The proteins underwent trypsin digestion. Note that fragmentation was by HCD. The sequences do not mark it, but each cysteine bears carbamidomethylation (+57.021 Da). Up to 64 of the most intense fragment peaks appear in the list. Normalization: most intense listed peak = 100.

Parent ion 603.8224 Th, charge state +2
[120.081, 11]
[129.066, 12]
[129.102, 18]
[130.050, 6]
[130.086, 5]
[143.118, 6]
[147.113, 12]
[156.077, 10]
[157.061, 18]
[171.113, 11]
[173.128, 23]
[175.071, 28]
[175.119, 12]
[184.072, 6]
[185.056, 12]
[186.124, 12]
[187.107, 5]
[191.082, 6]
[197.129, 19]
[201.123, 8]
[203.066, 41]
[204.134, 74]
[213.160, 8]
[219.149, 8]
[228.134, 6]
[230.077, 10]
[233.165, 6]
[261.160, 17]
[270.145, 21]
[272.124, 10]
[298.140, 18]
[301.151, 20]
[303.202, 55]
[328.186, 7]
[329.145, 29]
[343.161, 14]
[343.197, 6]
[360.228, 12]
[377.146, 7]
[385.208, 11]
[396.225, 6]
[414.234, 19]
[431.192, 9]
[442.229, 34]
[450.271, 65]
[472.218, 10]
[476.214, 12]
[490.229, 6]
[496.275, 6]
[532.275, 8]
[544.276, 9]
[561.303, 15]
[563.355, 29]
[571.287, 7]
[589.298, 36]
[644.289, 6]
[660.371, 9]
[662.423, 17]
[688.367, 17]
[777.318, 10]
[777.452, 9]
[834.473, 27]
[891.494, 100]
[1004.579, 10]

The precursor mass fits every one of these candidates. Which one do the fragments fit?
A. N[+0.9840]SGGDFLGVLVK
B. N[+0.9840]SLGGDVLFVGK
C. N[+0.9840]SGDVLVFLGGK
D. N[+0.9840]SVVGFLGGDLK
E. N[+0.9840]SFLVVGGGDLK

B

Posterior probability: 99%
Peaks accounted for: 147.113 y1, 204.134 y2, 303.202 y3, 450.271 y4, 563.355 y5, 662.423 y6, 777.452 y7, 834.473 y8, 891.494 y9, 1004.579 y10, 203.066 b2, 644.289 b7, 129.102 y1-H2O, 130.086 y1-NH3, 186.124 y2-H2O, 187.107 y2-NH3, 185.056 b2-H2O, 298.140 b3-H2O, 175.071 a2, 143.118 LG-CO internal, 171.113 LG internal, 173.128 SL-CO internal, 201.123 SL internal, 213.160 VL internal, 228.134 LGG internal, 230.077 GGD internal, 233.165 LF-CO internal, 261.160 LF internal, 272.124 GDV internal, 328.186 DVL internal, 329.145 GGDV internal, 343.161 LGGD internal, 360.228 VLF internal, 385.208 GDVL internal, 120.081 imm(F)